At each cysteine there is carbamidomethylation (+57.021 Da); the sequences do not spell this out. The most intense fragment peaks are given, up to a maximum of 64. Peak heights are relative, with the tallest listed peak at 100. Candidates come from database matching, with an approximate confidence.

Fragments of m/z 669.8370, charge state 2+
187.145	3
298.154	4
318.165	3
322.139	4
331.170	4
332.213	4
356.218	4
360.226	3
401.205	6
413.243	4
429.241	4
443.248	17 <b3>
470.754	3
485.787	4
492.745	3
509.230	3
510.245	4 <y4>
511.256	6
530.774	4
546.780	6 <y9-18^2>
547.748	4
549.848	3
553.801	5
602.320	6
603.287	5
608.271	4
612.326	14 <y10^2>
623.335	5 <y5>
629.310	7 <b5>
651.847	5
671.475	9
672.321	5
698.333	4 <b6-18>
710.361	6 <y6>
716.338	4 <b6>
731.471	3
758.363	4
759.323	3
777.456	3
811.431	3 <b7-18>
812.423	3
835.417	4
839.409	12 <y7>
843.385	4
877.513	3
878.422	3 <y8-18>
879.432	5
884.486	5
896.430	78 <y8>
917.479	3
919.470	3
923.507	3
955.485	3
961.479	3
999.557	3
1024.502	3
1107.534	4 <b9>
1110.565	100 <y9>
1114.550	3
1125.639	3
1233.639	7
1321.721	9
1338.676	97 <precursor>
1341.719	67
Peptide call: DIK(+86.04)GESLFMGR (high, 85%)
Mods: hydroxyisobutyrylation on K3
Error: -4.1 ppm
Intensity explained: 59%
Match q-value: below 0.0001
Residues the ladder does not order: F8-M9, G10-R11

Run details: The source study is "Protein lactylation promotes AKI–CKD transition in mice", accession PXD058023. Derived from Mus musculus. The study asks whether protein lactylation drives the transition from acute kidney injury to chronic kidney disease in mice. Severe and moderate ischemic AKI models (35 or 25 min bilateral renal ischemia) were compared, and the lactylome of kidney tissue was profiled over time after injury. Conditions of this sample: material: kidney. Enzyme: trypsin. MS used: timsTOF Pro. The software merged each recognised isotope cluster into one peak at charge 1.